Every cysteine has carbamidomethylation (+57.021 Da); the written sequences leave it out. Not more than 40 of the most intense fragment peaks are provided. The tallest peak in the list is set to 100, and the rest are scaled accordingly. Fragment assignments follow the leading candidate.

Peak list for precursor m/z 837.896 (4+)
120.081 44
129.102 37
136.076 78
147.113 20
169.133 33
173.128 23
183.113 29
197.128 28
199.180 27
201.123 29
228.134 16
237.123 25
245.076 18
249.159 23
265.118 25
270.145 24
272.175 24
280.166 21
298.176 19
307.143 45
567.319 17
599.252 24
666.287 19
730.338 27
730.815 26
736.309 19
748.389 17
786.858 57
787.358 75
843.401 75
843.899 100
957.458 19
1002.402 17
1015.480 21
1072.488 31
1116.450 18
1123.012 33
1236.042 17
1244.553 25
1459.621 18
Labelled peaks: {"y1-H2O": 129.10, "imm(Y)": 136.08, "y1": 147.11, "int. PV-CO": 169.13, "a2": 173.13, "b2-H2O": 183.11, "int. PV": 197.13, "b2": 201.12, "int. LN": 228.13, "int. TY-CO": 237.12, "int. TY": 265.12, "b3-H2O": 270.15, "int. PVT-H2O": 280.17, "int. PVT": 298.18, "y2": 307.14, "b6-H2O": 567.32, "y4": 599.25, "y5": 736.31, "b7": 748.39, "y12 2+": 786.86, "y12 2+ M+1": 787.36, "y13 2+": 843.40, "y13 2+ M+1": 843.90, "y15 2+": 957.46, "y7": 1002.40, "y17 2+": 1072.49, "y8": 1116.45, "y18 2+": 1123.01, "y20-NH3 2+": 1236.04, "y20 2+": 1244.55, "y11": 1459.62}
Candidate sequences:
* LSSPVTYIDQTDDN(+0.98)IIIETLNHEHYECK, likely, 80%
* LSSPVTYIDQTDDNIIIETLN(+0.98)HEHYECK, long shot, 10%
These differ only in where the modification sits.
Protein match: Amine oxidase [flavin-containing] A (Maoa, Q64133)
Protein positions: 240-267
Neutral mass: 3347.555 Da

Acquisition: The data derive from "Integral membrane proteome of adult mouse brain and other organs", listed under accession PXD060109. The sample was taken from Mus musculus. The peptides come from proteins digested with trypsin.